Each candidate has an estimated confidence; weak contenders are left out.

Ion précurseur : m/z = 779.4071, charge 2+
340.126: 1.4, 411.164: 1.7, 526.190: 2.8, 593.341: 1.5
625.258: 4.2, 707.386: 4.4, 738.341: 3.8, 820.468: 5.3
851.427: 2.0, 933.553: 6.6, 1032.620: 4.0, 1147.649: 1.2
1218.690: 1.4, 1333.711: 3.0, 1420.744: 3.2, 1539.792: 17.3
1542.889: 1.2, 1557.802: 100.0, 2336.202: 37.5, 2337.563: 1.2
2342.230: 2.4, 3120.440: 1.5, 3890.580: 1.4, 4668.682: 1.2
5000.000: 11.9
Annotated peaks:
m/z 340.126: b(3)
m/z 411.164: b(4)
m/z 526.190: b(5)
m/z 593.341: y(5)
m/z 625.258: b(6)
m/z 707.386: y(6)
m/z 738.341: b(7)
m/z 820.468: y(7)
m/z 851.427: b(8)
m/z 933.553: y(8)
m/z 1032.620: y(9)
m/z 1147.649: y(10)
m/z 1218.690: y(11)
m/z 1333.711: y(12)
m/z 1420.744: y(13)
m/z 1557.802: precursor
Assignment: HSDADVLINFASLR, very high
Error: +3.2 ppm
Share of listed intensity explained: 66%
Neutral mass: 1556.800 Da
Order taken from the database: F10-R14

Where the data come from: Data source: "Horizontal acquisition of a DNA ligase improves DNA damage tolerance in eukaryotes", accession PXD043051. Sample origin: Adineta vaga. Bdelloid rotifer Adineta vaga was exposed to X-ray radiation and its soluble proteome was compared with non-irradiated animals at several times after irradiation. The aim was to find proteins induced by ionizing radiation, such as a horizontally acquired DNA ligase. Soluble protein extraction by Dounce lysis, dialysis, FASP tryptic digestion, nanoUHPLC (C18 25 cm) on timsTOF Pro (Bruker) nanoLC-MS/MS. Recorded for this sample: material: whole animal soluble protein extract. Protein digestion was performed with trypsin. The measurements were made on timsTOF Pro.